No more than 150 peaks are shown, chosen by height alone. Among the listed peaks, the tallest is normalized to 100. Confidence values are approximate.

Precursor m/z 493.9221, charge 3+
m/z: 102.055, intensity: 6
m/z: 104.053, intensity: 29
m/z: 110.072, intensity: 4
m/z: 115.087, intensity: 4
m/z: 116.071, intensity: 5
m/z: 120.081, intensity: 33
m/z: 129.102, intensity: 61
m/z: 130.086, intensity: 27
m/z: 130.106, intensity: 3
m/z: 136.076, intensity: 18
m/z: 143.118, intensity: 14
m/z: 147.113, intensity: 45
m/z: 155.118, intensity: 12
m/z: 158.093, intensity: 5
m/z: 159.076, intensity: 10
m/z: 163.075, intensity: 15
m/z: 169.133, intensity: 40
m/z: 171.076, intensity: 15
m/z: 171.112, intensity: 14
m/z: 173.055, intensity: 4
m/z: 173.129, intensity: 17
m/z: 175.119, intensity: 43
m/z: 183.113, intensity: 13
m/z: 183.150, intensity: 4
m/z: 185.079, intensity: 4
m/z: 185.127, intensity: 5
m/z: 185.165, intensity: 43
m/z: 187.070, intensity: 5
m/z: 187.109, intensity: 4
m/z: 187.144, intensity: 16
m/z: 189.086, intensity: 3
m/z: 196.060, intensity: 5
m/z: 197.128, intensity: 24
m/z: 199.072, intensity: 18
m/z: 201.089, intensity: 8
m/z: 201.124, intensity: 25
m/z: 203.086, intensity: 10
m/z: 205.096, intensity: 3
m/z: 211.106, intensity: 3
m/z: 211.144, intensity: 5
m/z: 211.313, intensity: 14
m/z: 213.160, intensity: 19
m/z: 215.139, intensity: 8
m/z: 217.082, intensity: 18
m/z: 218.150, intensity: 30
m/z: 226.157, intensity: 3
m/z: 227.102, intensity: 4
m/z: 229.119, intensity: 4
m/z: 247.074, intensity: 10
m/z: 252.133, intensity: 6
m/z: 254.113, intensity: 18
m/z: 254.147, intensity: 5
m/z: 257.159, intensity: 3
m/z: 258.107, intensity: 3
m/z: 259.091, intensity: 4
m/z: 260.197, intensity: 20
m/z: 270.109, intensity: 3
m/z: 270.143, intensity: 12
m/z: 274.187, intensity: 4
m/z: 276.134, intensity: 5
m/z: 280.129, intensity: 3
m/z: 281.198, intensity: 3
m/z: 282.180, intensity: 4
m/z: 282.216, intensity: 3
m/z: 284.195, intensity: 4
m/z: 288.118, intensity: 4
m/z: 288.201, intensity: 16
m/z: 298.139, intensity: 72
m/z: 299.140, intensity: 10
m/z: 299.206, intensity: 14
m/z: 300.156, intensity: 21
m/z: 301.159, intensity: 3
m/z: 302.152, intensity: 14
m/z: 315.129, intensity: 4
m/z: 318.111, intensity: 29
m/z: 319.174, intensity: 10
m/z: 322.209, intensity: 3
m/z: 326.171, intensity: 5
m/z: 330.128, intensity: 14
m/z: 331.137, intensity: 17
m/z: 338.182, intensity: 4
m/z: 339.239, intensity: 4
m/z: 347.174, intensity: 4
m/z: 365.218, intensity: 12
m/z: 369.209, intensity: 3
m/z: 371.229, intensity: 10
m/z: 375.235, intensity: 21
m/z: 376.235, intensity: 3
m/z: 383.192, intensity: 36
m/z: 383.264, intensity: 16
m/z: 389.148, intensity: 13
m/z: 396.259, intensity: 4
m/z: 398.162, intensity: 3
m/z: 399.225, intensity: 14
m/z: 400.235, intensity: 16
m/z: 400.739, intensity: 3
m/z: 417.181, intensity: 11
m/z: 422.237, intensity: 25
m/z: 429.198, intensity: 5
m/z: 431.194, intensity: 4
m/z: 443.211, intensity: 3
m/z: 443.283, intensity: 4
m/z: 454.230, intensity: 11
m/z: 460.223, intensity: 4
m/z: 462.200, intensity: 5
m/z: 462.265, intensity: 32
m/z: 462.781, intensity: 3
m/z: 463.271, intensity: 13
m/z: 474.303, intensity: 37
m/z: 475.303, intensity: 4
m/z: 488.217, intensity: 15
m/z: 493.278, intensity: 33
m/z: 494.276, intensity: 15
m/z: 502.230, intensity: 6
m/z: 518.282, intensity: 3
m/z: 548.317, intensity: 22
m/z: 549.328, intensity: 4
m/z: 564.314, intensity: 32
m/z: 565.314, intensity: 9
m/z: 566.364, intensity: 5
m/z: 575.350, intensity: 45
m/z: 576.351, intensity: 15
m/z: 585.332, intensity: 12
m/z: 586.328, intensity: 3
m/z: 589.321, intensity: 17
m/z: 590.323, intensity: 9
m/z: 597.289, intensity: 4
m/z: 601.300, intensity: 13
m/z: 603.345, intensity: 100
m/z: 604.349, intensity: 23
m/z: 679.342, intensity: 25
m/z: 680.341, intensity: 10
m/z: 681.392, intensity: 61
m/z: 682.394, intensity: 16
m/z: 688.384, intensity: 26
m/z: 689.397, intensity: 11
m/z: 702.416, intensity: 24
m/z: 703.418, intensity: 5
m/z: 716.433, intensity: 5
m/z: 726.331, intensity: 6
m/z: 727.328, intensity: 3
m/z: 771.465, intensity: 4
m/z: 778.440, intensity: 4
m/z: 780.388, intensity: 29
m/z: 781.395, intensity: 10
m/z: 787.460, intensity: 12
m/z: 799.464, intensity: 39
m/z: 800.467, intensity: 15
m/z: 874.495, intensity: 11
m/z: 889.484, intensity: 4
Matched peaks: imm(M) = 104.053; imm(F) = 120.081; y1-H2O = 129.102; y1-NH3 = 130.086; y1-H2O isotope = 130.106; y1 = 147.113; y3(2+) = 183.113; a2 = 185.165; y2-NH3 = 201.124; b2 = 213.160; y2 = 218.150; internal DAA = 258.107; internal TDA-H2O = 270.109; internal AGF = 276.134; b3 = 284.195; internal TDA = 288.118; internal LAD = 300.156; internal LAD isotope = 301.159; internal MAV = 302.152; internal DAAG = 315.129; internal ADM = 318.111; internal AAGF = 347.174; y3 = 365.218; a4 = 371.229; internal ADMA = 389.148; b4 = 399.225; internal DMAV = 417.181; y4 = 422.237; internal LADM = 431.194; y6 = 564.314; y6 isotope = 565.314; b6 = 601.300; y7 = 679.342; y7 isotope = 680.341; y8 = 780.388; y8 isotope = 781.395
Interpretation: VLADMAVTDAAGFAK
Certainty: 0.99
Other possibilities: none
Mods: none; Theoretical neutral mass: 1478.7439 Da; Explained intensity: 30%; Bond coverage: 11 of 14
Looks chimeric with: KVAPLGDPVEVTVR (3+, m/z 493.96): y1 = 175.119; y2 = 274.187; b3 = 299.206; y3 = 375.235; b4 = 396.259; y4 = 474.303; b6 = 566.364; y5 = 603.345; b7 = 681.392; y6 = 702.416; b8 = 778.440; y7 = 799.464

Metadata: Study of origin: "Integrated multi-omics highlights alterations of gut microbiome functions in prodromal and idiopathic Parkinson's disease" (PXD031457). Experimental condition: organism: human gut metagenome; material: feces; clinical group: idiopathic REM sleep behaviour disorder. Digest: trypsin. Instrument: Q Exactive HF.